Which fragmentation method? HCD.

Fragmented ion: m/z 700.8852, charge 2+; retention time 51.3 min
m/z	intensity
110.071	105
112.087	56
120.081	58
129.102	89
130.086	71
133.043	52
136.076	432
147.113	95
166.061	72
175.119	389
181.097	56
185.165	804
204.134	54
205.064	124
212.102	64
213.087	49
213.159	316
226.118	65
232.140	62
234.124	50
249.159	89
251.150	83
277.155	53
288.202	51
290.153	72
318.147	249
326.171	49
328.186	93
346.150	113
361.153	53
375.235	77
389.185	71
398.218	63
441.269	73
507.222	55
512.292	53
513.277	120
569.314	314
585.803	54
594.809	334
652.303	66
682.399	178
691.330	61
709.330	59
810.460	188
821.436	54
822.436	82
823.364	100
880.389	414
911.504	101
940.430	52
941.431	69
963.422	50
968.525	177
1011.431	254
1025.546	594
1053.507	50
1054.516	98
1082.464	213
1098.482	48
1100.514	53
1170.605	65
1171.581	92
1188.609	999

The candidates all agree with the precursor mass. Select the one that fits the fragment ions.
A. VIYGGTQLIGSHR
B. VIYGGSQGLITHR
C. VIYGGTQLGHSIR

C, sequence VIYGGTQLGHSIR. Matched b and y fragment ions: 11 for A, 8 for B and 14 for C.

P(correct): 99%
Interpreted peaks: imm. H 110.071 | imm. R-NH3 112.087 | imm. Y 136.076 | y1 175.119 | a2 185.165 | b2 213.159 | int(IY-CO) 249.159 | int(IY) 277.155 | y2 288.202 | y3 375.235 | y4 512.292 | y10^2 513.277 | y5 569.314 | y11-H2O^2 585.803 | y11^2 594.809 | y6 682.399 | y7 810.460 | y8 911.504 | y9 968.525 | y10 1025.546 | y11-H2O 1170.605 | y11-NH3 1171.581 | y11 1188.609